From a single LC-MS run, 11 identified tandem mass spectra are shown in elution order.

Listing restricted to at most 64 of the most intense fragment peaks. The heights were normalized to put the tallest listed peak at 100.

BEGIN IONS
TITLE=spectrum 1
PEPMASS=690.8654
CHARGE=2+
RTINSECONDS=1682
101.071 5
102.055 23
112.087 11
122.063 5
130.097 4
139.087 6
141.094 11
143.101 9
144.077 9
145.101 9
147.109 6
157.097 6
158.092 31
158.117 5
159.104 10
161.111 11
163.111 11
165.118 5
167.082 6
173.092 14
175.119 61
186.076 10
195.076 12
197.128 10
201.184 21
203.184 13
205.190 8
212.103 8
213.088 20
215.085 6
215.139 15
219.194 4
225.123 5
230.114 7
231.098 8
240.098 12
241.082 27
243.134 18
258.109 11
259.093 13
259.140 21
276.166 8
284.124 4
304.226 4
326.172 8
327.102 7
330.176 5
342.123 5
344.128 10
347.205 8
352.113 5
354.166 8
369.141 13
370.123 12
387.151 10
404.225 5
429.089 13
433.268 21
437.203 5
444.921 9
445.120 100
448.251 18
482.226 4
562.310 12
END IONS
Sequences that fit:
- [iTRAQ8plex]-QEELETATR, probability 99%
Elemental formula: C50[13C]7H97N16[15N]O22
Theoretical neutral mass: 1379.7199 Da
Protein: Glycerol-3-phosphate dehydrogenase, mitochondrial (Gpd2, P35571)
Peak identities: 175.119 [y1], 158.092 [y1-NH3], 102.055 [immonium E], 259.140 [y2-NH3], 433.268 [b1], 448.251 [y4], 562.310 [b2], 112.087 [immonium R-NH3], 276.166 [y2], 347.205 [y3], 101.071 [immonium Q], 330.176 [y3-NH3]

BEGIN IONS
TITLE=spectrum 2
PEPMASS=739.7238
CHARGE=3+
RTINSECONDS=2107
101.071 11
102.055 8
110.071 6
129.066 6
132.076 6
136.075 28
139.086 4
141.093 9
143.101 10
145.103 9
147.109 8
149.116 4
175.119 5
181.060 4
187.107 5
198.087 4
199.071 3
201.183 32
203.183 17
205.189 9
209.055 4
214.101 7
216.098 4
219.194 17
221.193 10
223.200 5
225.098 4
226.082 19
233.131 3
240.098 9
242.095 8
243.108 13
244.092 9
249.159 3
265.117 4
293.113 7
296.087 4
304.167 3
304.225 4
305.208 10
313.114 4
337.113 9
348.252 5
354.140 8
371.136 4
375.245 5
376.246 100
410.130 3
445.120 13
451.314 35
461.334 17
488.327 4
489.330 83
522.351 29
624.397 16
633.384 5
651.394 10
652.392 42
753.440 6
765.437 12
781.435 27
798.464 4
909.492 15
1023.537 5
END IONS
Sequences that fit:
- [iTRAQ8plex]-ALYEQNQSDVNEAK[iTRAQ8plex], probability 99%
Elemental formula: C81[13C]14H153N25[15N]2O33
Theoretical neutral mass: 2216.1534 Da
Peak identities: 376.246 [b1], 489.330 [b2], 652.392 [b3], 451.314 [y1], 522.351 [y2], 136.075 [immonium Y], 781.435 [b4], 226.082 [internal NE-H2O], 461.334 [a2], 624.397 [a3], 909.492 [b5], 243.108 [internal QN], 765.437 [y4], 101.071 [immonium Q], 651.394 [y3], 305.208 [tag ion], 244.092 [internal NE], 102.055 [immonium E], 293.113 [internal YE], 753.440 [a4], 1023.537 [b6], 348.252 [a1], 633.384 [y3-H2O], 216.098 [internal QS], 265.117 [internal YE-CO], 198.087 [internal QS-H2O]

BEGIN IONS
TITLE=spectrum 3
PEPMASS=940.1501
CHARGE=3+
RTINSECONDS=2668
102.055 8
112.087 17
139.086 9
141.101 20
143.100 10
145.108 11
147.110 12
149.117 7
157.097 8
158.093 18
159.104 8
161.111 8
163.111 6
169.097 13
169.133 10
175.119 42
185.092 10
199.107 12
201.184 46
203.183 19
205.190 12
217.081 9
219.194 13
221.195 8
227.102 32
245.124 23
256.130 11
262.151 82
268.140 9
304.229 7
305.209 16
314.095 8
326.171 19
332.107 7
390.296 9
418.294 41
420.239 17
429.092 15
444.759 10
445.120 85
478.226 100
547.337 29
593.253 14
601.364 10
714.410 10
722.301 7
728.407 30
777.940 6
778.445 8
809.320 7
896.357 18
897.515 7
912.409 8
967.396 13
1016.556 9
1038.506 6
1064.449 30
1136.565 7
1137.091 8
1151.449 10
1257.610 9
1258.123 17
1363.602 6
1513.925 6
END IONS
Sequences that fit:
- [iTRAQ8plex]-LETTQRPVPEVLSPASSEDSESR, probability 99%
Elemental formula: C111[13C]7H196N33[15N]O45
Theoretical neutral mass: 2817.4299 Da
Protein: Kinesin-like protein KIF1A (Kif1a, F1M4A4)
Peak identities: 478.226 [y4], 262.151 [y2], 175.119 [y1], 418.294 [b1], 227.102 [internal PE], 1064.449 [y10], 728.407 [b10²⁺], 547.337 [b2], 245.124 [y2-NH3], 141.101 [internal PA-CO], 326.171 [internal VPE], 158.093 [y1-NH3], 896.357 [y8], 112.087 [immonium R-NH3], 305.209 [tag ion], 593.253 [y5], 169.097 [internal PA], 967.396 [y9], 199.107 [internal PE-CO], 256.130 [internal SPA], 185.092 [internal SP], 217.081 [internal SE], 1016.556 [b6-NH3], 390.296 [a1], 102.055 [immonium E], 778.445 [b11²⁺ iso1], 314.095 [internal SED-H2O], 157.097 [internal SP-CO], 332.107 [internal SED], 722.301 [y6], 809.320 [y7], 1136.565 [y21²⁺], 777.940 [b11²⁺]

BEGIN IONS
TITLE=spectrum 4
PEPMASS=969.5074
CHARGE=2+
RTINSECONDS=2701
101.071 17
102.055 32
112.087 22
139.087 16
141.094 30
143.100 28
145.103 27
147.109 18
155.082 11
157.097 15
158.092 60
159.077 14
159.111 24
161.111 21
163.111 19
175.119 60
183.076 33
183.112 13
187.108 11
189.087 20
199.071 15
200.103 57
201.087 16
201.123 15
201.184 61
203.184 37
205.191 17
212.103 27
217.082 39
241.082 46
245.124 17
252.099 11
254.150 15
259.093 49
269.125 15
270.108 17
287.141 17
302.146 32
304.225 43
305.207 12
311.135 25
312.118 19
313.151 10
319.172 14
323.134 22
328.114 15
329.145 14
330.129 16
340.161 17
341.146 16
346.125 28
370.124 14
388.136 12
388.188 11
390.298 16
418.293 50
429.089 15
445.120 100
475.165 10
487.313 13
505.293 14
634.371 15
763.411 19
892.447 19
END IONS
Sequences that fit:
- [iTRAQ8plex]-LSEEEAQASAISVGSR, probability 90%
Elemental formula: C73[13C]7H136N23[15N]O31
Theoretical neutral mass: 1937.0009 Da
Peak identities: 158.092 [y1-NH3], 175.119 [y1], 418.293 [b1], 302.146 [y3-NH3], 102.055 [immonium E], 346.125 [internal SEE], 311.135 [internal EAQ-H2O], 112.087 [immonium R-NH3], 892.447 [b5], 312.118 [internal EEA-H2O], 763.411 [b4], 101.071 [immonium Q], 245.124 [y2-NH3], 330.129 [internal EEA], 390.298 [a1], 634.371 [b3], 328.114 [internal SEE-H2O], 319.172 [y3], 329.145 [internal EAQ], 370.124 [internal EEE-H2O], 487.313 [b2-H2O], 388.136 [internal EEE], 305.207 [tag ion], 475.165 [internal SEEE]

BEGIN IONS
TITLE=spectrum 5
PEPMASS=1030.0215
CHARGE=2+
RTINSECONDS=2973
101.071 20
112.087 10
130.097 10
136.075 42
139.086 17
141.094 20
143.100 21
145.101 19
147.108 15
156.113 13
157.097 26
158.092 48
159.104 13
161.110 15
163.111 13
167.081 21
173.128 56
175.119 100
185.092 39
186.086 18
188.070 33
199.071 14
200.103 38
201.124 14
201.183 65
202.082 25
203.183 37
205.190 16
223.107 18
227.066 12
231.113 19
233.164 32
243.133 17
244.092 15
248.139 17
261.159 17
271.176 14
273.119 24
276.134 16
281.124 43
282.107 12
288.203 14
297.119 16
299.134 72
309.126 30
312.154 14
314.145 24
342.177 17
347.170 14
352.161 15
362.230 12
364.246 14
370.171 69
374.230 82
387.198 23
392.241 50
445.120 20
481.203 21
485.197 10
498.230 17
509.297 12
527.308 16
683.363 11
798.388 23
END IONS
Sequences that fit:
- [iTRAQ8plex]-SYQDPSNAQFLESIR, probability 90%
Elemental formula: C83[13C]7H139N24[15N]O30
Theoretical neutral mass: 2058.0325 Da
Protein: NSFL1 cofactor p47 (Nsfl1c, O35987)
Peak identities: 175.119 [y1], 299.134 [internal PSN], 370.171 [internal PSNA], 392.241 [b1], 158.092 [y1-NH3], 281.124 [internal PSN-H2O], 136.075 [immonium Y], 314.145 [internal NAQ], 273.119 [internal SNA], 798.388 [b4], 101.071 [immonium Q], 498.230 [internal PSNAQ], 527.308 [a2], 271.176 [y2-NH3], 347.170 [internal AQF], 364.246 [a1], 288.203 [y2], 683.363 [b3], 112.087 [immonium R-NH3]

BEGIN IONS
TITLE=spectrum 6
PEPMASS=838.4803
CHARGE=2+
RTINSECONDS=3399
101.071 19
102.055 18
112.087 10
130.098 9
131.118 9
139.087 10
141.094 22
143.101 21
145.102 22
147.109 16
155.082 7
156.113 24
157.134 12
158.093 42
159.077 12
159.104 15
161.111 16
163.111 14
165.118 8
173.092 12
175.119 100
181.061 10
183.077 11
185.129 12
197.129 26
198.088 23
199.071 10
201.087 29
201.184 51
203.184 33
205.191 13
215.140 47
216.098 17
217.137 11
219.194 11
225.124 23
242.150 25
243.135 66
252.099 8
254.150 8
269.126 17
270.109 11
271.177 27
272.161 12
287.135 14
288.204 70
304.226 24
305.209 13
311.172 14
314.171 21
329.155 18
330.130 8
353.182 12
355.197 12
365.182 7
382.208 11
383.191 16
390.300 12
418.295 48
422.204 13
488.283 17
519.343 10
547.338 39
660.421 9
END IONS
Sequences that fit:
- [iTRAQ8plex]-LELQSALEAEIR, probability 99%
Elemental formula: C66[13C]7H126N19[15N]O24
Theoretical neutral mass: 1674.9459 Da
Peak identities: 175.119 [y1], 288.204 [y2], 418.295 [b1], 158.093 [y1-NH3], 547.338 [b2], 271.177 [y2-NH3], 314.171 [internal ALE], 101.071 [immonium Q], 102.055 [immonium E], 269.126 [internal QSA-H2O], 488.283 [y4], 287.135 [internal QSA], 305.209 [tag ion], 272.161 [internal SAL], 390.300 [a1], 519.343 [a2], 112.087 [immonium R-NH3], 660.421 [b3], 254.150 [internal SAL-H2O], 330.130 [internal EAE]

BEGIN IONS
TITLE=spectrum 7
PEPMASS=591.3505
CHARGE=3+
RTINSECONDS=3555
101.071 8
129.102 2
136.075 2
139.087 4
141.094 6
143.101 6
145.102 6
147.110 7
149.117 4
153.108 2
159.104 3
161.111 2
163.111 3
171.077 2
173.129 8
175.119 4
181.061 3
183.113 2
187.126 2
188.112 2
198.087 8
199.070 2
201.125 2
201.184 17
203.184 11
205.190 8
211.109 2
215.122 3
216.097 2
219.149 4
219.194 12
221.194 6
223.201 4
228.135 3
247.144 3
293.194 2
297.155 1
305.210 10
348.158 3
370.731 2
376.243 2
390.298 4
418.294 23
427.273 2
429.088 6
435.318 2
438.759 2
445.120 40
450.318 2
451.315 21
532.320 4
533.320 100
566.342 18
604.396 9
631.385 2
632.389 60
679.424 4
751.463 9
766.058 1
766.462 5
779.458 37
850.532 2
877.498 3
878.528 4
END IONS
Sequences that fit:
- [iTRAQ8plex]-IDVFVQSLDK[iTRAQ8plex], probability 99%
Elemental formula: C67[13C]14H134N18[15N]2O23
Theoretical neutral mass: 1771.0341 Da
Protein: O-phosphoseryl-tRNA(Sec) selenium transferase (Sepsecs, A6IJH3)
Peak identities: 533.320 [b2], 632.389 [b3], 779.458 [b4], 418.294 [b1], 451.315 [y1], 566.342 [y2], 305.210 [tag ion], 604.396 [a3], 751.463 [a4], 173.129 [internal SL-CO], 101.071 [immonium Q], 198.087 [internal QS-H2O], 766.462 [y4], 219.149 [internal VF-CO], 878.528 [b5], 390.298 [a1], 679.424 [y3], 228.135 [internal VQ], 247.144 [internal VF], 201.125 [internal SL], 216.097 [internal QS], 183.113 [internal SL-H2O], 438.759 [y5-H2O²⁺], 850.532 [a5]

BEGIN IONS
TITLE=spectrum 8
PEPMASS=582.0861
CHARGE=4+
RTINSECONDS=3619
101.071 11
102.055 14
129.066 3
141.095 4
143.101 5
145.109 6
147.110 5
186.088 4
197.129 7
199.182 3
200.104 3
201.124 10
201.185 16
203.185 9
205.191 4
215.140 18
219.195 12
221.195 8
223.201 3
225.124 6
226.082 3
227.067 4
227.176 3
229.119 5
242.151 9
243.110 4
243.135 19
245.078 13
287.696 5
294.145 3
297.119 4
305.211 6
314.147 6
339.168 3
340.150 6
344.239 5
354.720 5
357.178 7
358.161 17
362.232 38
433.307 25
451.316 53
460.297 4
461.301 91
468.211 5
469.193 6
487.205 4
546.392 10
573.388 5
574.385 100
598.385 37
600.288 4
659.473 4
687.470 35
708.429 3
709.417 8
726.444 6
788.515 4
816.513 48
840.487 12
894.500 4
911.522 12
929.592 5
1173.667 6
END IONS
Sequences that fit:
- [iTRAQ8plex]-GVLLEIEDLQANQFK[iTRAQ8plex], probability 99%
Elemental formula: C91[13C]14H173N25[15N]2O31
Theoretical neutral mass: 2324.3201 Da
Protein: IQ motif containing GTPase activating protein 1 (Iqgap1, A0A8I6AJK7)
Peak identities: 574.385 [b3], 461.301 [b2], 451.316 [y1], 816.513 [b5], 362.232 [b1], 598.385 [y2], 687.470 [b4], 433.307 [a2], 243.135 [internal LE], 215.140 [internal LE-CO], 358.161 [internal IED], 102.055 [immonium E], 245.078 [internal ED], 840.487 [y4], 911.522 [y5], 101.071 [immonium Q], 546.392 [a3], 201.124 [internal DL-CO], 242.151 [internal LQ], 709.417 [y3-NH3], 357.178 [internal DLQ], 305.211 [tag ion], 1173.667 [b8], 225.124 [internal LE-H2O], 340.150 [internal IED-H2O], 726.444 [y3], 314.147 [internal QAN], 229.119 [internal DL], 929.592 [b6], 227.067 [internal ED-H2O], 243.110 [internal NQ], 788.515 [a5], 894.500 [y5-NH3], 487.205 [internal EIED], 186.088 [internal AN], 659.473 [a4], 199.182 [internal LL-CO], 227.176 [internal LL], 200.104 [internal QA], 708.429 [y3-H2O]

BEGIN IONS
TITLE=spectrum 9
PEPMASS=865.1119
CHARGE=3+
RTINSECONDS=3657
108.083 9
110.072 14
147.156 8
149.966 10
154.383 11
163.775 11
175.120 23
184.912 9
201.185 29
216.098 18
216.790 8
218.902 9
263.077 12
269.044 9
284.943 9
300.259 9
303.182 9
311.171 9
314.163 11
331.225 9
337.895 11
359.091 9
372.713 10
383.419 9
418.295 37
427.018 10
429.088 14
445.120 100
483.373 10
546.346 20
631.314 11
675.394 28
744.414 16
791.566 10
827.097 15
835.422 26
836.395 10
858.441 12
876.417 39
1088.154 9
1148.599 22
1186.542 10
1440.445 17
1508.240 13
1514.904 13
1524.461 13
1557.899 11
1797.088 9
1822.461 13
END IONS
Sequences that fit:
- [iTRAQ8plex]-LQEC[Carbamidomethyl]IAELSQQLGTSEQAQR, probability 90%
Elemental formula: C100[13C]7H181N32[15N]O39S
Theoretical neutral mass: 2592.3120 Da
Protein: Myosin phosphatase Rho interacting protein (Mprip, A0A0G2JUR5)
Peak identities: 876.417 [y8], 418.295 [b1], 675.394 [b3], 835.422 [b4], 175.120 [y1], 1148.599 [b7], 546.346 [b2], 631.314 [y5], 303.182 [y2]

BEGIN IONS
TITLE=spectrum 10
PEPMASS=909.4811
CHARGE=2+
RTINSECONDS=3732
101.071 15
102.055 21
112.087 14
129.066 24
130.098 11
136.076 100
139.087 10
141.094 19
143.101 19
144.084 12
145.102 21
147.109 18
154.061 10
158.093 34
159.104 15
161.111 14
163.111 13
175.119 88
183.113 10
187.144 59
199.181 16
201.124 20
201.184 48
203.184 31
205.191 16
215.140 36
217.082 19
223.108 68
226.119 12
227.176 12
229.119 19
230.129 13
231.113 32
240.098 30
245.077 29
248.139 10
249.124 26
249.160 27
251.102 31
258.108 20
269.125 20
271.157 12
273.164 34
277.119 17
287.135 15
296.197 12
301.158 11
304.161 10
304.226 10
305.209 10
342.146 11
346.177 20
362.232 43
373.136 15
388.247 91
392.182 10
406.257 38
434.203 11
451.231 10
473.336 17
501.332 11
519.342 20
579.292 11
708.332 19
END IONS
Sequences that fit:
- [iTRAQ8plex]-TIISYIDEQFER, probability 99%
Elemental formula: C75[13C]7H128N19[15N]O26
Theoretical neutral mass: 1816.9514 Da
Peak identities: 136.076 [immonium Y], 175.119 [y1], 406.257 [b1], 158.093 [y1-NH3], 102.055 [immonium E], 519.342 [b2], 708.332 [y5], 373.136 [internal DEQ], 101.071 [immonium Q], 287.135 [y2-NH3], 112.087 [immonium R-NH3], 501.332 [b2-H2O], 579.292 [y4], 434.203 [y3-NH3], 392.182 [internal YID], 305.209 [tag ion], 451.231 [y3], 304.161 [y2]

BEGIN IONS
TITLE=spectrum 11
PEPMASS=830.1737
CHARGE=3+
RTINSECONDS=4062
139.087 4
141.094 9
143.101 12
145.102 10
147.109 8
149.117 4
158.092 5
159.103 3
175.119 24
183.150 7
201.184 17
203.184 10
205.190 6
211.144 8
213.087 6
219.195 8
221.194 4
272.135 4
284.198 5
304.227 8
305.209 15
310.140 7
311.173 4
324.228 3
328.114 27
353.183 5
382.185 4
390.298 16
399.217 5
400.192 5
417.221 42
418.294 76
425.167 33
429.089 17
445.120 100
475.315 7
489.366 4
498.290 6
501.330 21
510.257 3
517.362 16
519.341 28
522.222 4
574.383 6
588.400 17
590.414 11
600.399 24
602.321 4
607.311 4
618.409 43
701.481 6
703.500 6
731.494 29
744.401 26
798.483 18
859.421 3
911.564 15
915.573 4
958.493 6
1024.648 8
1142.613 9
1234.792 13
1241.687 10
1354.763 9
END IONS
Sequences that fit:
- [iTRAQ8plex]-LTVLVPPDDPIILGGPVISLR, probability 90%
Elemental formula: C109[13C]7H198N27[15N]O31
Theoretical neutral mass: 2487.4983 Da
Peak identities: 418.294 [b1], 618.409 [b3], 425.167 [internal PPDD], 731.494 [b4], 519.341 [b2], 328.114 [internal PDD], 600.399 [b3-H2O], 175.119 [y1], 501.330 [b2-H2O], 798.483 [y8], 390.298 [a1], 305.209 [tag ion], 911.564 [y9], 1234.792 [y12], 590.414 [a3], 310.140 [internal PPD], 703.500 [a4], 158.092 [y1-NH3], 284.198 [internal ILG], 311.173 [internal GGPV], 522.222 [internal PPDDP], 324.228 [internal PII]

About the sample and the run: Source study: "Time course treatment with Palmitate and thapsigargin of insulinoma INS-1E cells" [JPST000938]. Origin (species): Rattus rattus. Proteolysis: trypsin. Note that the data were acquired on LTQ Orbitrap Velos with HCD fragmentation.